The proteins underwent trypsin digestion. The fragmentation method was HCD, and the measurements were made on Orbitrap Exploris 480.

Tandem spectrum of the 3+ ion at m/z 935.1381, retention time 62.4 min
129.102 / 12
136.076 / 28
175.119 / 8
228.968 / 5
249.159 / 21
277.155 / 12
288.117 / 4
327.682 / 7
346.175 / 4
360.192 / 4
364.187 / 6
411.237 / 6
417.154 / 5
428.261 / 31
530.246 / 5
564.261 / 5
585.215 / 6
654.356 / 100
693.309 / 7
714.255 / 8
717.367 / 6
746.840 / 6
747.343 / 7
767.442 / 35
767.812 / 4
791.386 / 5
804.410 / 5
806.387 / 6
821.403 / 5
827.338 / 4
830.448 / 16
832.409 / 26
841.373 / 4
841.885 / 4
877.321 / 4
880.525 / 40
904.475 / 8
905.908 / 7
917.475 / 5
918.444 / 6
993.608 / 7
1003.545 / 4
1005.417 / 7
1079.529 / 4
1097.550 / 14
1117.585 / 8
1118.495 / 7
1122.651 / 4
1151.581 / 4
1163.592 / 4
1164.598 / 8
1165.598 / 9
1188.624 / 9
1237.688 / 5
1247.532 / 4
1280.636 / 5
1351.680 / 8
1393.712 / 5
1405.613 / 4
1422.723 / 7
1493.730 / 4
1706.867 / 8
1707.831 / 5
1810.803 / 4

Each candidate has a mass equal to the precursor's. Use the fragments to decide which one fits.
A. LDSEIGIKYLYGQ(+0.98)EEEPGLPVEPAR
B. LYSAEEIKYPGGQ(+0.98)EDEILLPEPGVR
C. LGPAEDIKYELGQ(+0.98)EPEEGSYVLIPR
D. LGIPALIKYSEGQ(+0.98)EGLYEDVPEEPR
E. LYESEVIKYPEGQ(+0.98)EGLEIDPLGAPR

B, namely LYSAEEIKYPGGQ(+0.98)EDEILLPEPGVR. Counting the matched b and y ions gives 1 for A, 18 for B, 2 for C, 2 for D and 4 for E.

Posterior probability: 90%
Matched peaks: 654.36 = y6; 880.53 = y8; 767.44 = y7; 428.26 = y4; 136.08 = imm. Y; 249.16 = a2; 1097.55 = b9; 277.16 = b2; 175.12 = y1; 1706.87 = y16; 993.61 = y9; 905.91 = b16 2+; 693.31 = b6; 327.68 = y6 2+; 411.24 = y4-NH3; 585.22 = int. PGGQ(+0.98)ED; 806.39 = b7; 364.19 = b3; 1237.69 = y11; 564.26 = b5; 1810.80 = b16; 1122.65 = y10; 288.12 = int. SAE; 346.18 = b3-H2O